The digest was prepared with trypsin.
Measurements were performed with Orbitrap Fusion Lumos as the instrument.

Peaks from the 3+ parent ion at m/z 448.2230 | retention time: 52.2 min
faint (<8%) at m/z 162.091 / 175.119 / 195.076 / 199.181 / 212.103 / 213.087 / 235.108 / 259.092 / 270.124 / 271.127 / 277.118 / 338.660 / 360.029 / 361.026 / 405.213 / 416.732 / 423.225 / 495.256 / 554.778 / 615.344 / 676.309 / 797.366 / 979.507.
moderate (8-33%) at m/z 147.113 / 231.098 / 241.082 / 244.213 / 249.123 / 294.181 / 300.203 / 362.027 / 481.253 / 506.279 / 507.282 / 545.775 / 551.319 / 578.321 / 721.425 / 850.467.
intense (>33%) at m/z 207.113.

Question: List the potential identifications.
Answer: SFEEEGLKEFK (99%)

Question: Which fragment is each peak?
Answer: y1 at 147.113; a2 at 207.113; internal EE-CO at 231.098; b2 at 235.108; internal EE-H2O at 241.082; internal FE-CO at 249.123; internal EE at 259.092; internal FE at 277.118; y2 at 294.181; y3-H2O at 405.213; y7-H2O^2+ at 416.732; y3 at 423.225; y8-H2O^2+ at 481.253; y9-H2O^2+ at 545.775; y4 at 551.319; y9^2+ at 554.778; y6 at 721.425; y7 at 850.467; y8 at 979.507

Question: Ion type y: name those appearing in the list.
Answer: y1, y2, y3, y4, y6, y7, y8 and y9.

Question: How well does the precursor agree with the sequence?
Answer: Calculated m/z: 448.2224; error: +1.4 ppm.

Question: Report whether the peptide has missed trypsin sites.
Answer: 1, located after K8.

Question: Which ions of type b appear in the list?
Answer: b2.